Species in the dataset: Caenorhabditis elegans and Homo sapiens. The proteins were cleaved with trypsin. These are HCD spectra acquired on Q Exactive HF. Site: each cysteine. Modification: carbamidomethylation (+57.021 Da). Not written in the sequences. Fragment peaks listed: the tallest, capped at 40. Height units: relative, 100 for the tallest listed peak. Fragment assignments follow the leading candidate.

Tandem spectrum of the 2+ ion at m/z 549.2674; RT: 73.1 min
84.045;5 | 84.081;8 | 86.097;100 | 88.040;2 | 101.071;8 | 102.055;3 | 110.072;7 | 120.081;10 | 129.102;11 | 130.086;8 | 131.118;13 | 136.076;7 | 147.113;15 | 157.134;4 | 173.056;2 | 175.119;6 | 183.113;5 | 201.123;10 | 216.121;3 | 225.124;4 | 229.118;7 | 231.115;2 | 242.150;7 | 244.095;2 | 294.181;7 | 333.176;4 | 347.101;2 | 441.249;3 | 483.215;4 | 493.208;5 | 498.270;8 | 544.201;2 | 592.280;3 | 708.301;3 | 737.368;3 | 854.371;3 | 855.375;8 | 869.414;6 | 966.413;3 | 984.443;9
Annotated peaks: 84.045 immonium Q-NH3, 84.081 immonium K-NH3, 86.097 immonium L/I, 88.040 immonium D, 101.071 immonium Q, 120.081 immonium F, 129.102 y1-H2O, 130.086 y1-NH3, 147.113 y1, 201.123 a2, 229.118 b2, 244.095 internal DQ, 294.181 y2, 441.249 y3, 498.270 y4, 869.414 y7, 984.443 y8
Candidate: IN(deam)DQQGFFK (99%)
Calculated monoisotopic mass: 1096.5189 Da; Precursor mass error: +1.2 ppm; Source protein: Cytochrome c oxidase subunit 4 (CELE_F36A2.7, P90860); Measured neutral mass: 1096.520 Da